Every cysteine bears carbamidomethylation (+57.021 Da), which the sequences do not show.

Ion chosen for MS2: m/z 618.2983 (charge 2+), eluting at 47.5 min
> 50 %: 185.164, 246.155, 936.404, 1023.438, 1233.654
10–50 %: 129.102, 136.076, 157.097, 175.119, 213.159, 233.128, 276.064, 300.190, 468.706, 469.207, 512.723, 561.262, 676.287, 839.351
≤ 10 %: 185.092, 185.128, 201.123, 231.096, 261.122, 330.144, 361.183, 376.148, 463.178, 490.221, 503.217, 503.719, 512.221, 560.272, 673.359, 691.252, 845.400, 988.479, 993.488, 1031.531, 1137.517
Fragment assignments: y8 at 936.40, a2 at 185.16, y2 at 246.16, y9 at 1023.44, y6 at 676.29, b2 at 213.16, y5 at 561.26, y7 at 839.35, y8++ at 468.71, y1 at 175.12, imm. Y at 136.08, int. SP-CO at 157.10, int. PY-CO at 233.13, b3 at 300.19, y9++ at 512.22, int. SP at 185.09, int. LS at 201.12, int. PY at 261.12, int. PYD at 376.15, y3 at 361.18, y9-H2O++ at 503.22, int. PYDAED at 691.25, y4 at 490.22, int. SPYD at 463.18
Shortlist:
  VLSPYDAEDAR (99%)
Chemical formula: C53H82N14O20; Theoretical neutral mass: 1234.5830 Da; Share of listed intensity explained: 69%; Backbone bonds with an ion: 9 of 10; Source protein: Pyruvate dehydrogenase E1 component subunit beta, mitochondrial (Pdhb, Q7K5K3); Protein's organism: Drosophila melanogaster; Measured neutral mass: 1234.582 Da; Order not shown by the fragments: V1-L2

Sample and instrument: Biological source: Drosophila melanogaster. Sample details: strain: w1118; material: sperm from seminal vesicles; time: 7 days old; medium: cornmeal medium. The digesting enzyme was trypsin. Measurements were performed with Q Exactive as the instrument.